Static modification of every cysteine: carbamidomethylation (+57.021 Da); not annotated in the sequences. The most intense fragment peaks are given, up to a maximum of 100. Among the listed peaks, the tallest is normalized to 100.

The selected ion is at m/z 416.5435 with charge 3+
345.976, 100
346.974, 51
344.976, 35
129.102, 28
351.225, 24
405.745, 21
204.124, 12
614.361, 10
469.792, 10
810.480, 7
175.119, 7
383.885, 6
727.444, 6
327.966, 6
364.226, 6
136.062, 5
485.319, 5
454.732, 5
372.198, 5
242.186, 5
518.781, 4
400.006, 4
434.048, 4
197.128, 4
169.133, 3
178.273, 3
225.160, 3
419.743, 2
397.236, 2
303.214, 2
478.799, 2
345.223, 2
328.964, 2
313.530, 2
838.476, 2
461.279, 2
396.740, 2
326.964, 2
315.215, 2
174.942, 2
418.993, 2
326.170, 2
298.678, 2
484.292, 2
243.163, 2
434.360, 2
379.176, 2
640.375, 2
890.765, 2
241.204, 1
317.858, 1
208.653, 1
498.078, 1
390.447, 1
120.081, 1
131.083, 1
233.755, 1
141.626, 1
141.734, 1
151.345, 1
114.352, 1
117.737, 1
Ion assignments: no assignments
Potential peptides: unknown
Measured neutral mass: 1246.609 Da

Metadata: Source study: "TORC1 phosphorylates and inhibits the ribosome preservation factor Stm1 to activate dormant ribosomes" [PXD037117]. The study's record names Saccharomyces cerevisiae and Homo sapiens. The sample: extract: phosphopeptides (Fe(III)-IMAC enrichment). MS/MS acquired on Orbitrap Fusion Lumos.